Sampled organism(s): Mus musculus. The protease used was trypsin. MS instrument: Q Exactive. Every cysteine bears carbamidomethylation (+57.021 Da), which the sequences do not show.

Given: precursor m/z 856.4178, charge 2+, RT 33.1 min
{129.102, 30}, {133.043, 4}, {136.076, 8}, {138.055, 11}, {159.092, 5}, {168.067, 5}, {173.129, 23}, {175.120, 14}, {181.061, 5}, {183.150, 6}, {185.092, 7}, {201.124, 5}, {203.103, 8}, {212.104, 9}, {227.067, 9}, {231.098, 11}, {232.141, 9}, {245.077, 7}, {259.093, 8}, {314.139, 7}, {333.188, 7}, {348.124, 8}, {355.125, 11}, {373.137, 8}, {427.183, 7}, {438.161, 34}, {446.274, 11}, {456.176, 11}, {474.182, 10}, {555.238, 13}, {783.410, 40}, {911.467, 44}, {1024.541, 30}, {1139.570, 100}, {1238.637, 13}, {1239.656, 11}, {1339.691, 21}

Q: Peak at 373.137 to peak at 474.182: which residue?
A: A gap of 101.045 fits threonine (T), residue mass 101.048.

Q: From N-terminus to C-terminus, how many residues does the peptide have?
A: Number of residues: 15.

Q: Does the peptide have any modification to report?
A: No, nothing to report.

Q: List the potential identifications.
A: EDQTVDIQSSYLTGR
Match confidence: very strong
Other possibilities: none close

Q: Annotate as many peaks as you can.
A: y1 at 175.120 | y2 at 232.141 | y3 at 333.188 | y4 at 446.274 | y7 at 783.410 | y8 at 911.467 | y9 at 1024.541 | y10 at 1139.570 | y11 at 1238.637 | y12 at 1339.691 | b2 at 245.077 | b3 at 373.137 | b4 at 474.182 | b2-H2O at 227.067 | b3-H2O at 355.125 | b4-H2O at 456.176 | b5-H2O at 555.238 | internal-TV-CO at 173.129 | internal-TV at 201.124 | immonium Y at 136.076